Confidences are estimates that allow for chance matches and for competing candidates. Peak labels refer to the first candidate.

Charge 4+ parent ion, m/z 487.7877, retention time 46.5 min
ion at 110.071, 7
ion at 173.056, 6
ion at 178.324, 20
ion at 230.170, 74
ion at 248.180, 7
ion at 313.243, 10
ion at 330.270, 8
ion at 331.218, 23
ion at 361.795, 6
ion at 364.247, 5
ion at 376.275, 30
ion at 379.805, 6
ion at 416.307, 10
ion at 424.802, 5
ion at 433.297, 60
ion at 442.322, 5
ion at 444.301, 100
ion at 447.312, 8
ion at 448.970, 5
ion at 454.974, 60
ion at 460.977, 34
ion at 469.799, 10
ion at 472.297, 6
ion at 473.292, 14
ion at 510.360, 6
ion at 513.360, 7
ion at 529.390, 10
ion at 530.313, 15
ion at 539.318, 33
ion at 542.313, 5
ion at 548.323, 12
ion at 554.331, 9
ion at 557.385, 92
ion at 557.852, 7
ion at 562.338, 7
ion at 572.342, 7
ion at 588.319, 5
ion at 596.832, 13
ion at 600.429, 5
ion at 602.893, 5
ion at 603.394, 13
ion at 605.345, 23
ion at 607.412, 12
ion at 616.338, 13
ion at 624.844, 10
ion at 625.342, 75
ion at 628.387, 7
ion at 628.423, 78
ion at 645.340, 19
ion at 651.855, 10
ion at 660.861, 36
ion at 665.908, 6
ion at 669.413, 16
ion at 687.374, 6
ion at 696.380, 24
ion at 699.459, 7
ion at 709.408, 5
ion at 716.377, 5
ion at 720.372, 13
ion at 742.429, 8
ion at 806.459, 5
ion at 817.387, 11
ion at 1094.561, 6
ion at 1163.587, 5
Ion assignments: 376.275 y1 | 433.297 y2 | 548.323 y3 | 605.345 y4 | 720.372 y5 | 539.318 y6^2 | 596.832 y7^2 | 625.342 y8^2 | 660.861 y9^2 | 696.380 y10^2 | 331.218 b1 | 444.301 b2 | 557.385 b3 | 628.423 b4 | 699.459 b5 | 530.313 y3-H2O | 588.319 y4-NH3 | 616.338 y8-H2O^2 | 651.855 y9-H2O^2 | 687.374 y10-H2O^2 | 416.307 a2 | 529.390 a3 | 600.429 a4 | 173.056 int GD | 473.292 int DK(tmt) | 645.340 int GDK(tmt)D | 230.170 whole tag
Proposed sequence: (tmt)-TLLAAGDK(tmt)DGDGK(tmt) (99%)
Formula: C76[13C]12H149N18[15N]3O27 | Monoisotopic mass: 1947.1245 Da | Mass error: -1.5 ppm | Backbone bonds with an ion: 12 of 12 | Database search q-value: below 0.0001 | From protein: Parvalbumin alpha (Pvalb, P32848) | Observed mass: 1947.122 Da | Order taken from the database: none

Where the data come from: The sample analysed here came from Mus musculus. Conditions of this sample: strain: C57BL/6J; material: quadriceps muscle; extract: TiO2 phosphopeptide enrichment (acetyl-lysine flow-through); sex: female; mixed groups: young, aged, aged + Corylin, pooled reference. The protease here was trypsin. MS/MS acquired on Orbitrap Fusion Lumos.